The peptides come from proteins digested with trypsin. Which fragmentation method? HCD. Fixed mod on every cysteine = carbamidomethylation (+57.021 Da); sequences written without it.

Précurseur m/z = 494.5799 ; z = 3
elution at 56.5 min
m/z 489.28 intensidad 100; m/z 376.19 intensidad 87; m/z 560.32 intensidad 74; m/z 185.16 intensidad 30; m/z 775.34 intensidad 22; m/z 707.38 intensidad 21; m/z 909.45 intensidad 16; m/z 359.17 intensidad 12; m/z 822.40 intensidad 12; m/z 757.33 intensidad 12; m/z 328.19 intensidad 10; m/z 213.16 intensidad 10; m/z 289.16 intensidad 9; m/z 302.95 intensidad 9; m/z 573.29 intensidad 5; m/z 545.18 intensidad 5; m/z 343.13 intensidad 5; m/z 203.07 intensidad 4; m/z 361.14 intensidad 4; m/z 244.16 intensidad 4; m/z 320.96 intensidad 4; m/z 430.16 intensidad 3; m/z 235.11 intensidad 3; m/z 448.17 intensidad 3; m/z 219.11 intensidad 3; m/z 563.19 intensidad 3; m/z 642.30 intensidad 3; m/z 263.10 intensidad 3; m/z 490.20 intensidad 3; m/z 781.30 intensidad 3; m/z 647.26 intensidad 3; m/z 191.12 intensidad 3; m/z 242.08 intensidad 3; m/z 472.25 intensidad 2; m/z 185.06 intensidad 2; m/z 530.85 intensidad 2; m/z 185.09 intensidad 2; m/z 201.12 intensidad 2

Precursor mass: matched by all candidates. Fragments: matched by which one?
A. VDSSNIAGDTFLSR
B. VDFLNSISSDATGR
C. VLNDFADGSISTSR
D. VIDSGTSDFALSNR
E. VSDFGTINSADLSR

D, peptide VIDSGTSDFALSNR. The number of matched b and y ions is 0 for A, 0 for B, 3 for C, 12 for D and 0 for E.

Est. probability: 0.99
Peak labels: int(DS-H2O) (185.06) | a2 (185.16) | int(FA-CO) (191.12) | int(LS) (201.12) | int(DS) (203.07) | b2 (213.16) | int(FA) (219.11) | int(DF-CO) (235.11) | int(DF) (263.10) | y2 (289.16) | b3 (328.19) | y3-NH3 (359.17) | int(DSGT) (361.14) | y3 (376.19) | b5 (472.25) | y4 (489.28) | y5 (560.32) | b6 (573.29) | b7-H2O (642.30) | y6 (707.38) | b8-H2O (757.33) | b8 (775.34) | y7 (822.40) | y8 (909.45)